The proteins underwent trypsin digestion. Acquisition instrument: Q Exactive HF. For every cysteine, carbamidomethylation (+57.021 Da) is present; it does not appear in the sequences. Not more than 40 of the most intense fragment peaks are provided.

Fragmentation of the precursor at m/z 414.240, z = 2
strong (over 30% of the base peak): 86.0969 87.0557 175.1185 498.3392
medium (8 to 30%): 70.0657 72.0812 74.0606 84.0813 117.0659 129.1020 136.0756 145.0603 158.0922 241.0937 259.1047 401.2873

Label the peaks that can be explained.
70.0657: Imm-P
86.0969: Imm-L/I
87.0557: Imm-N
117.0659: a(2)
145.0603: b(2)
158.0922: y(1)-NH3
175.1185: y(1)
241.0937: b(3)-H2O
259.1047: b(3)
401.2873: y(3)
498.3392: y(4)

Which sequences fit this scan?
GSNAPILR (0.99)

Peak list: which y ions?
y1, y3 and y4.

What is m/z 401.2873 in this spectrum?
m/z 401.2873 represents y(3), namely the last 3 residues (ILR), charge 1+.